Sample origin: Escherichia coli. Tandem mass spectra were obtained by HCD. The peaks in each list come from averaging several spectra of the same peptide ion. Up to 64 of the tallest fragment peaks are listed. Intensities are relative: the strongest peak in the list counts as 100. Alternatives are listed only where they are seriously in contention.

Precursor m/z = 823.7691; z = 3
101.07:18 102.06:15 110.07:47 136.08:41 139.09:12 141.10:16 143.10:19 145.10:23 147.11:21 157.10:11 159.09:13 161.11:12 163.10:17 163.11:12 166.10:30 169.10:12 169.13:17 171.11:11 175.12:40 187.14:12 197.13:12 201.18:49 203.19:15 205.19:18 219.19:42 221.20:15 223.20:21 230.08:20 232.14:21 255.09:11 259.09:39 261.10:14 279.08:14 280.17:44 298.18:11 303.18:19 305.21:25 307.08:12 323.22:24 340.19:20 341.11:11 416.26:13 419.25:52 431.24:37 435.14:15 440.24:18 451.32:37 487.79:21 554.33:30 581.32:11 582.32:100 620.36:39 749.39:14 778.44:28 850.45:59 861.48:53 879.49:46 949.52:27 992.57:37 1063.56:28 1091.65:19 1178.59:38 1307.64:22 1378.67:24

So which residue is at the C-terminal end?
Residue: arginine (R).

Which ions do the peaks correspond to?
582.32 -> b2; 850.45 -> y8; 861.48 -> b5-18; 419.25 -> b1; 879.49 -> b5; 280.17 -> PVT-18 internal; 136.08 -> imm Y; 175.12 -> y1; 620.36 -> y6; 1178.59 -> y11; 992.57 -> b6; 554.33 -> a2; 778.44 -> b4; 1063.56 -> y10; 949.52 -> y9; 305.21 -> cleaved tag; 1378.67 -> y13; 1307.64 -> y12; 232.14 -> y2; 230.08 -> N(+0.98)N internal; 303.18 -> y3; 1091.65 -> b7; 169.13 -> PV-28 internal; 102.06 -> imm E; 749.39 -> y7; 416.26 -> y4; 197.13 -> PV internal; 171.11 -> VA internal; 298.18 -> PVT internal

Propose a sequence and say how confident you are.
* (+304.21)-NYPVTLVAEN(+0.98)NVTEGFIAGR, probability 0.90
* (+304.21)-NYPVTLVAENN(+0.98)VTEGFIAGR, probability 0.10

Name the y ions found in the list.
y1, y2, y3, y4, y6, y7, y8, y9, y10, y11, y12 and y13.

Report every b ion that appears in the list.
b1, b2, b4, b5, b6 and b7.

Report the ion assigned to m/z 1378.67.
The m/z 1378.67 peak is y13, meaning the last 13 residues (AENNVTEGFIAGR), charge 1+.